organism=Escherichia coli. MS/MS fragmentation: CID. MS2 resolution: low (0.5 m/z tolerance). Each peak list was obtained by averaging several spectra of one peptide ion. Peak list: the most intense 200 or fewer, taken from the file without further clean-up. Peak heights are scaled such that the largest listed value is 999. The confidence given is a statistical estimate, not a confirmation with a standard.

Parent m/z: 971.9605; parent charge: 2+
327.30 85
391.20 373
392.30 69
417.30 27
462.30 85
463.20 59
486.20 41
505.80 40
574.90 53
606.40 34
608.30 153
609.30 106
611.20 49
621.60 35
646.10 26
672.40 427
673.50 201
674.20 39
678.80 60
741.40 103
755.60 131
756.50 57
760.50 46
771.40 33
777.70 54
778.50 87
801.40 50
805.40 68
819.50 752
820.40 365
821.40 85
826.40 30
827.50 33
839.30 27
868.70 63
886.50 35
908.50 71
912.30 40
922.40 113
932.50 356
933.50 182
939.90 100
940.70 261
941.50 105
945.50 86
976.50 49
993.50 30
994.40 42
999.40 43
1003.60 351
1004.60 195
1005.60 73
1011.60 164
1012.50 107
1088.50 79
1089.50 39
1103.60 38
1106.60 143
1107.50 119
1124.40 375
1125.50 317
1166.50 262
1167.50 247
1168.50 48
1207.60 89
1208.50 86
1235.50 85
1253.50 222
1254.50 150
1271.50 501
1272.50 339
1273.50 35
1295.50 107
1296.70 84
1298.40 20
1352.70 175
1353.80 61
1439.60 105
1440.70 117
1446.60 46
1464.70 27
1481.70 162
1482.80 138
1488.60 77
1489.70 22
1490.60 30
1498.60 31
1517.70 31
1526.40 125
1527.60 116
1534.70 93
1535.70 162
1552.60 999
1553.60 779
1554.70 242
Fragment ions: y3 = 391.20; y3 M+1 = 392.30; b4 = 417.30; y4 = 462.30; b5-H2O = 486.20; y6 = 672.40; y6 M+1 = 673.50; y7-H2O = 801.40; y7 = 819.50; y7 M+1 = 820.40; b9-H2O = 922.40; y8 = 932.50; y8 M+1 = 933.50; b10-H2O = 993.50; y9 = 1003.60; y9 M+1 = 1004.60; b10 = 1011.60; b10 M+1 = 1012.50; b11-H2O = 1106.60; b11-H2O M+1 = 1107.50; b11 = 1124.40; b11 M+1 = 1125.50; y10 = 1166.50; b12-H2O = 1253.50; b12-H2O M+1 = 1254.50; b12 = 1271.50; b12 M+1 = 1272.50; y11 = 1295.50; y11 M+1 = 1296.70; y12 = 1352.70; y12 M+1 = 1353.80; y13 = 1439.60; y13 M+1 = 1440.70; b14 = 1481.70; b14 M+1 = 1482.80; b15-H2O = 1534.70; b15 = 1552.60; b15 M+1 = 1553.60
Peptide: TSDISSGEYAIM[Oxidation]PLAPM[Oxidation]K
How sure: very high
Theoretical neutral mass: 1941.9064 Da
Bond coverage: 11 of 17
Source protein: Uncharacterized protein YcjY (ycjY, P76049)
Protein positions: 173-190
Stretches of unproven order: T1-I4, P13-L14, P16-K18